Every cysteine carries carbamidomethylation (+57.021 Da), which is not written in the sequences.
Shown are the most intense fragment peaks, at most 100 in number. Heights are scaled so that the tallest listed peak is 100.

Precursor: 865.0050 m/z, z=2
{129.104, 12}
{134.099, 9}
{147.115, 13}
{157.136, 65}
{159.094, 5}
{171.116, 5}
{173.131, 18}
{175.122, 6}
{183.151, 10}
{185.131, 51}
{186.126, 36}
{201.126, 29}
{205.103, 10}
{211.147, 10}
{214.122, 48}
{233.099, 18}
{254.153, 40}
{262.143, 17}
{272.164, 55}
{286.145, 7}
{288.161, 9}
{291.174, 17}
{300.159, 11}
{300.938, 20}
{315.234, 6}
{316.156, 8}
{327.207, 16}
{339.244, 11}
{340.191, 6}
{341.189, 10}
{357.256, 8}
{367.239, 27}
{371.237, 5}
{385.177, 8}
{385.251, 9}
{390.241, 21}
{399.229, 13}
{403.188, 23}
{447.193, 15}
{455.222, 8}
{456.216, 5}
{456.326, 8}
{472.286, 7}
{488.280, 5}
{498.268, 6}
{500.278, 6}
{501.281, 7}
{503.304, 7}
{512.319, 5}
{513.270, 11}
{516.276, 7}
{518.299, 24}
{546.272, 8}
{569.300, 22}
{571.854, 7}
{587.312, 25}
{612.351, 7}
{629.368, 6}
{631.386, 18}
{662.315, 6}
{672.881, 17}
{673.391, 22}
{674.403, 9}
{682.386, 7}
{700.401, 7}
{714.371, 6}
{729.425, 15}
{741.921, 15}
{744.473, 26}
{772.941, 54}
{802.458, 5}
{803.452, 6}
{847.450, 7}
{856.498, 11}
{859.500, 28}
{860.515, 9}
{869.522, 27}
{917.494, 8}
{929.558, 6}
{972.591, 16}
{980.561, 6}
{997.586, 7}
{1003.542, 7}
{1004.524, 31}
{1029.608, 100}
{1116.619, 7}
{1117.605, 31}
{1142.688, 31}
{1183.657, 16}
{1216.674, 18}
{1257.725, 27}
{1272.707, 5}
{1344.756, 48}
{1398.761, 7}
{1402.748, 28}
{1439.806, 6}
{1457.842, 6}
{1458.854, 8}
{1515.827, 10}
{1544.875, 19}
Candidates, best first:
- AISLSDIGIDLLQKDK: high
Mods: none
Elemental formula: C76H133N19O26
Calculated mass: 1727.9669 Da
Precursor error: +16.5 ppm
Explained intensity: 58%
Bond coverage: 14 of 15
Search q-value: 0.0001
Source protein: Helix-turn-helix transcriptional regulator (CKN69_05805, A0A2R8A313)
Position in protein: 215-230
Neutral mass: 1727.995 Da
Residues whose order the peaks leave open: A1-I2
Annotation: 129.104 = y1-H2O, 147.115 = y1, 157.136 = a2, 171.116 = internal IG, 173.131 = internal IS-CO, 185.131 = b2, 201.126 = internal IS, 254.153 = b3-H2O, 262.143 = y2, 272.164 = b3, 286.145 = internal DIG, 288.161 = internal SLS, 316.156 = internal LSD, 357.256 = a4, 367.239 = b4-H2O, 385.251 = b4, 390.241 = y3, 399.229 = internal DIGI, 403.188 = internal SLSD, 472.286 = b5, 518.299 = y4, 569.300 = b6-H2O, 571.854 = y10²⁺, 587.312 = b6, 629.368 = y11²⁺, 631.386 = y5, 672.881 = y12²⁺, 682.386 = b7-H2O, 700.401 = b7, 729.425 = y13²⁺, 744.473 = y6, 772.941 = y14²⁺, 859.500 = y7, 972.591 = y8, 1029.608 = y9, 1142.688 = y10, 1257.725 = y11, 1344.756 = y12, 1457.842 = y13, 1458.854 = y13 iso1, 1544.875 = y14

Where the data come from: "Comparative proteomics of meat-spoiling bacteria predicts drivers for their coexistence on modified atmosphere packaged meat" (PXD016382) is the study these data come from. Sample conditions: material: bacterial cells; medium: meat simulation medium; time: exponential growth phase. Digest: trypsin. Precursors were fragmented using HCD; instrument: Q Exactive HF-X.